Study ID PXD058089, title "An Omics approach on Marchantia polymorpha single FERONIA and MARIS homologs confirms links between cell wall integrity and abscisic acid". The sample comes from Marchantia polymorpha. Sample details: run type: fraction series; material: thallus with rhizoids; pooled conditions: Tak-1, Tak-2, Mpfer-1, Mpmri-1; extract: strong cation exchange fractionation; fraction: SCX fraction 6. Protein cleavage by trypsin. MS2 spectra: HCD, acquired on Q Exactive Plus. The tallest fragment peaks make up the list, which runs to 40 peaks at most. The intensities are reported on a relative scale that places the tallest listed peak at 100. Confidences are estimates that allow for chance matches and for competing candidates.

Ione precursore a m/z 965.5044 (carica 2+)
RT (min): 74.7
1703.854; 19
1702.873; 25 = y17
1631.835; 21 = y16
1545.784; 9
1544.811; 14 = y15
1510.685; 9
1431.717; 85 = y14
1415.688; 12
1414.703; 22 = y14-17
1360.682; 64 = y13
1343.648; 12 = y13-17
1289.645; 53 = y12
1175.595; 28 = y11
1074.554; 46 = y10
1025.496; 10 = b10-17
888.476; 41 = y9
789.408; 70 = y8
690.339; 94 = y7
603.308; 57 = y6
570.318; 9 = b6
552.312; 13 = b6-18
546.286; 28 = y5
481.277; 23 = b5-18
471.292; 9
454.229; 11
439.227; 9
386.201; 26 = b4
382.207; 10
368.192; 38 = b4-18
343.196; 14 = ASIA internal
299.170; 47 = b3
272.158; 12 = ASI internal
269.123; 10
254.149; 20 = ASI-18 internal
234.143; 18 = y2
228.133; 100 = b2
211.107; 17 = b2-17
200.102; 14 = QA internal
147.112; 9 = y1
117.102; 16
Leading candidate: VQASIAANTWVVSGPSQSK, confident, 99%
Monoisotopic mass: 1928.9956 Da
Mass error: -0.7 ppm
Cleavages seen: 15 of 18